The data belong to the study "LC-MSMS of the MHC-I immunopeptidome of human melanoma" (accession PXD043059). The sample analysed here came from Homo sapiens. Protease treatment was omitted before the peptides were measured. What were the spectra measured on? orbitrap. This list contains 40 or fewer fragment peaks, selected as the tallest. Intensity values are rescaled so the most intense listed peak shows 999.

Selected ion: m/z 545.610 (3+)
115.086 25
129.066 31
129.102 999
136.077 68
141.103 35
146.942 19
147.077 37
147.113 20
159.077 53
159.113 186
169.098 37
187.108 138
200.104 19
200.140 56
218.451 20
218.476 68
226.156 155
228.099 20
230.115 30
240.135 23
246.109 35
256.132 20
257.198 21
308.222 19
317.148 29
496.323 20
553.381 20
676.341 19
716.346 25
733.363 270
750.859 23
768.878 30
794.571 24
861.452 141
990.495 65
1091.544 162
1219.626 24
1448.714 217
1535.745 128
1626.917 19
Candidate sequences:
* VSSAAQTEKGGRTQSQ: firm, 99%
Chemical formula: C64H111N23O27; Monoisotopic mass: 1633.8020 Da; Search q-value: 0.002; Observed mass: 1633.808 Da; Residues the ladder does not order: S3-Q6, G11-S15
Labelled peaks:
m/z 129.07: y1-H2O
m/z 147.08: y1
m/z 159.08: internal-SA
m/z 159.11: a2
m/z 169.10: b2-H2O
m/z 187.11: b2
m/z 200.10: internal-AQ
m/z 228.10: internal-SSA-H2O
m/z 230.12: internal-QT
m/z 246.11: internal-SSA
m/z 256.13: b3-H2O
m/z 317.15: internal-TQS
m/z 676.34: y6
m/z 733.36: y7
m/z 861.45: y8
m/z 990.50: y9
m/z 1091.54: y10
m/z 1448.71: y14
m/z 1535.75: y15